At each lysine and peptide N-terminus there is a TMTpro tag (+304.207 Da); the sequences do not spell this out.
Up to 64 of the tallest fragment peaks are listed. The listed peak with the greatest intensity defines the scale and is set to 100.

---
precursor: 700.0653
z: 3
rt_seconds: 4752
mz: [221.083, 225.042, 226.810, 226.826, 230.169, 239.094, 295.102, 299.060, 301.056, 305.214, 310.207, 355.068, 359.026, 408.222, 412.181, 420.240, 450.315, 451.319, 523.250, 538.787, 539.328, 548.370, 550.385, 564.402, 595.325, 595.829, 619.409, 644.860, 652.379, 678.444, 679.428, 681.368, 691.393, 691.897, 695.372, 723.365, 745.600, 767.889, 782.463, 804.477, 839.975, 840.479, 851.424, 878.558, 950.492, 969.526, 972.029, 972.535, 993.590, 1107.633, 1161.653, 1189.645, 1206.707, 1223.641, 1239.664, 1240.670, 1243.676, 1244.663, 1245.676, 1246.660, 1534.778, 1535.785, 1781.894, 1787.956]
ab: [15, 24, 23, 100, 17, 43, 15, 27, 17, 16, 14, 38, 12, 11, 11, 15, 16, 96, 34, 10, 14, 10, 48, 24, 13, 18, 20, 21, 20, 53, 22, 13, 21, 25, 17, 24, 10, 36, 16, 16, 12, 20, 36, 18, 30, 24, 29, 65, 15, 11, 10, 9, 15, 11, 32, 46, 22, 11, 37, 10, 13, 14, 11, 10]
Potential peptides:
  DDRNITGIVMDLK (99%)
Elemental formula: C78[13C]14H158N20[15N]4O28S | Explained intensity: 24% | Bonds covered: 8 of 12 | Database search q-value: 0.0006 | Neutral mass: 2097.174 Da | Order taken from the database: R3-G7
Assignments:
451.319: y1 +K
564.402: y2 +L
679.428: y3 +D
782.463: y11++
839.975: y12++ +D
420.240: b1 +D
538.787: b7++
1189.645: b8 +I
595.325: b8++
644.860: b9++ +V
1534.778: b11 +MD
767.889: b11++
1161.653: a8
305.214: tag ion
595.829: b8++ iso1
840.479: y12++ iso1
1535.785: b11 iso1

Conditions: enzyme=trypsin. Which instrument? Orbitrap Fusion Lumos.